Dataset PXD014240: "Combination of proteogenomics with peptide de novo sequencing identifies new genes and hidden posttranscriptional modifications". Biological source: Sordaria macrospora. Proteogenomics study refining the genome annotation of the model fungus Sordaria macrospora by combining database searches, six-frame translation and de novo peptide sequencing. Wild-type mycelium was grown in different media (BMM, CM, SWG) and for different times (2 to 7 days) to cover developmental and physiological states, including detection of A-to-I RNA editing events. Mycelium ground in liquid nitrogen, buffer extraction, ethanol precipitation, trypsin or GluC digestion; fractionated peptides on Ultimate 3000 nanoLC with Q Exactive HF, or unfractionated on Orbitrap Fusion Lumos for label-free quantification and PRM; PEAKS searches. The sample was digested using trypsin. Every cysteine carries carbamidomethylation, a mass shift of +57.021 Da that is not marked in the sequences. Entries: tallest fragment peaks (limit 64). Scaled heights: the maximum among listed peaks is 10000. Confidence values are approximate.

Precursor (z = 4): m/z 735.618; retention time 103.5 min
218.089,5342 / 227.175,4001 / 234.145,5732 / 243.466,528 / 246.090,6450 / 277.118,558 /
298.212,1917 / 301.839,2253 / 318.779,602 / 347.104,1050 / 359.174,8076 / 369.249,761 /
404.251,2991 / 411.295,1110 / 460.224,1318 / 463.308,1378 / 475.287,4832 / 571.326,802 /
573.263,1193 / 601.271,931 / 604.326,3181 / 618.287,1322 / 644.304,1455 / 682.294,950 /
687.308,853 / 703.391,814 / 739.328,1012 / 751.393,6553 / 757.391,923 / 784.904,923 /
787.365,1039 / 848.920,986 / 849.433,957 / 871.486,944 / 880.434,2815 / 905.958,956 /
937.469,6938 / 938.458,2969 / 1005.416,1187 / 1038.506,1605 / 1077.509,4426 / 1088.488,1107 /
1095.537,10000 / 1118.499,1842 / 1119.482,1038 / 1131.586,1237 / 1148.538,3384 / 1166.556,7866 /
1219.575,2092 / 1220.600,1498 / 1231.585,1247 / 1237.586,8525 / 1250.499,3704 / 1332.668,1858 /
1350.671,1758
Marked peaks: y2 (234.145), y4 (404.251), y5 (475.287), y6 (604.326), y7 (751.393), y8 (880.434), y9 (937.469), y10 (1038.506), y11 (1095.537), y12 (1166.556), y13 (1237.586), y14 (1350.671), b2 (246.090), b3 (359.174), b4 (460.224), b6 (618.287), b12 (1250.499), y11-H2O (1077.509), y12-H2O (1148.538), y13-H2O (1219.575), y13-NH3 (1220.600), y14-H2O (1332.668), b6-NH3 (601.271), b7-H2O (687.308), internal IL (227.175), internal EF (277.118), internal AIL (298.212), internal IIAA (369.249), internal AILI (411.295)
Possible identities:
1) NMITGTSQADCAILIIAAGTGEFEAGISK, confident, 99%
Molecular formula: C125H207N33O44S2 | Theoretical neutral mass: 2938.4416 Da | Bond coverage: 17 of 28 | From protein: Elongation factor 1-alpha (TEF, Q09069) | Neutral mass: 2938.443 Da | Order not shown by the fragments: N1-M2, G5-T6, S7-A12, G26-I27, S28-K29